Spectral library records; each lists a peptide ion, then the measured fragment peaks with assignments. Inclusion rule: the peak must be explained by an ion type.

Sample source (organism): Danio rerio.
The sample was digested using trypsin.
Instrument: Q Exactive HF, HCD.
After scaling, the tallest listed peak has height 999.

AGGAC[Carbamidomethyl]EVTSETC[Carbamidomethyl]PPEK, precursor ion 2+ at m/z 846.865
129.103 [130] y1-H2O; 133.043 [86] immonium C(cam); 147.114 [85] y1; 186.088 [200] b3; 229.131 [116] a4
257.126 [161] b4; 258.146 [80] y2-H2O; 290.081 [152] int C[Carbamidomethyl]E; 361.117 [71] int AC[Carbamidomethyl]E; 373.210 [137] y3
417.156 [115] b5; 470.263 [999] y4; 546.201 [205] b6; 617.274 [74] a7; 630.291 [96] y5
645.267 [199] b7; 731.340 [187] y6; 860.388 [142] y7; 947.420 [392] y8; 1048.463 [848] y9
1147.535 [398] y10; 1276.571 [222] y11; 1436.609 [145] y12
Posterior probability: 99%

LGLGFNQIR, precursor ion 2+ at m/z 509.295
120.081 [326] immonium F; 143.118 [220] a2; 171.113 [305] b2; 175.120 [403] y1; 288.205 [141] y2
530.306 [163] y4; 677.377 [230] y5; 713.364 [732] b7-NH3; 734.397 [999] y6; 847.481 [171] y7
904.504 [446] y8
Posterior probability: 99%